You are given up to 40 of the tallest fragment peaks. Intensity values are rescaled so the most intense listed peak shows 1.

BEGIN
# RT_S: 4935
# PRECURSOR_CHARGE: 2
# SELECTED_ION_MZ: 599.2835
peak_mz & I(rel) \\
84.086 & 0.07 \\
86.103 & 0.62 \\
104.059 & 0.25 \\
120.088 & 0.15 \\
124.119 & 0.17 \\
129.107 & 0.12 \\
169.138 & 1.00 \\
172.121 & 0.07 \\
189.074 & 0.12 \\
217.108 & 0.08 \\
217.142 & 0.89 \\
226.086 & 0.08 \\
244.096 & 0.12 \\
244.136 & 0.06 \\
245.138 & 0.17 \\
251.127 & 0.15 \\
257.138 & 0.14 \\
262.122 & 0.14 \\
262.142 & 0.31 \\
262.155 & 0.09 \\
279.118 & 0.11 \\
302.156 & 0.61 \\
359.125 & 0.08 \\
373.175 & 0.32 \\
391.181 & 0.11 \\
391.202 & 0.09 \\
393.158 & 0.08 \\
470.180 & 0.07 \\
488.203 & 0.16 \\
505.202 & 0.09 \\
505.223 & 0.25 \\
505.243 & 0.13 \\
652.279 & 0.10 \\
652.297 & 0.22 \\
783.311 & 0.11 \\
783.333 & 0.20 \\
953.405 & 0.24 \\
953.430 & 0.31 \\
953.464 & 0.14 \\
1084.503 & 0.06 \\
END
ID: IMGLMFNEDK
Estimated confidence: confident
Also possible: none found
Chemical formula: C52H84N12O16S2 | Calculated monoisotopic mass: 1196.5570 Da | Cleavages seen: 8 of 9 | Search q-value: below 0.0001 | Source protein: Chaperone protein DnaK (dnaK, P55994) | Location: 72-81 | Measured neutral mass: 1196.552 Da | Order taken from the database: D9-K10
Peak labels: internal MG 189.074 | a2 217.142 | internal NE-H2O 226.086 | internal NE 244.096 | y2-H2O 244.136 | b2 245.138 | internal MF-CO 251.127 | internal FN 262.122 | y2 262.142 | internal MF 279.118 | b3 302.156 | internal NED 359.125 | y3-H2O 373.175 | y3 391.181 | internal MFN 393.158 | y4-NH3 488.203 | y4 505.223 | y5 652.297 | y6 783.333 | y8 953.430 | y9 1084.503

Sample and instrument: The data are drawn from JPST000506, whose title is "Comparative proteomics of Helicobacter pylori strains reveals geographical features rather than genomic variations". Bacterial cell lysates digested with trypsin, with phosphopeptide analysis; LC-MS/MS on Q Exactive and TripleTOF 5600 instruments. Experimental condition: organism: Helicobacter pylori. Protein cleavage by trypsin.